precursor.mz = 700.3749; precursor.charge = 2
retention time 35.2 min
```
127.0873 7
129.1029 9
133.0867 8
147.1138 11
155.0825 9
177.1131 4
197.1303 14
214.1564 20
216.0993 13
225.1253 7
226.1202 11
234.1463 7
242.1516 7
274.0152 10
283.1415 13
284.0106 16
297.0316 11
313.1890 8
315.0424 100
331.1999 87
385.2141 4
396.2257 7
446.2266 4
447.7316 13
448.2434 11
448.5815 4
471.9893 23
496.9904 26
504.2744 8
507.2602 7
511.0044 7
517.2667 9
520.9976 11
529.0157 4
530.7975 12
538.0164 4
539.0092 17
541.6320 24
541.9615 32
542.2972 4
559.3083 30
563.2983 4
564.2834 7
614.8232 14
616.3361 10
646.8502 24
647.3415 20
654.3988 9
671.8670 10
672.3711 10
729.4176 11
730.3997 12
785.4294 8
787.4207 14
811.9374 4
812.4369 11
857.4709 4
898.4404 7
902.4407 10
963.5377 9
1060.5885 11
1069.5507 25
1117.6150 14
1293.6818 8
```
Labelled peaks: 147.1138 [y1]; 234.1463 [y2]; 331.1999 [y3]; 446.2266 [y4]; 517.2667 [y5]; 616.3361 [y6]; 729.4176 [y7]; 963.5377 [y9]; 1060.5885 [y10]; 530.7975 [y10++]; 1117.6150 [y11]; 559.3083 [y11++]; 671.8670 [y13++]; 155.0825 [b2]; 283.1415 [b3]; 1069.5507 [b11]; 129.1029 [y1-H2O]; 313.1890 [y3-H2O]; 614.8232 [y12-NH3++]; 127.0873 [a2]; 672.3711 [y13++ iso1]
Match: GPQGPPHLVADPSK, 0.99
Mods: none
Formula: C62H98N18O19
Calculated mass: 1398.7256 Da
Precursor mass error: +6.9 ppm
Intensity explained: 36%
Bonds covered: 12 of 13
From protein: Gastrin (GAST, P01350)
Residues: 61-74
Taxon: Homo sapiens
Stretches of unproven order: P6-H7

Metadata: Sample: Homo sapiens. Fragmentation was carried out by HCD.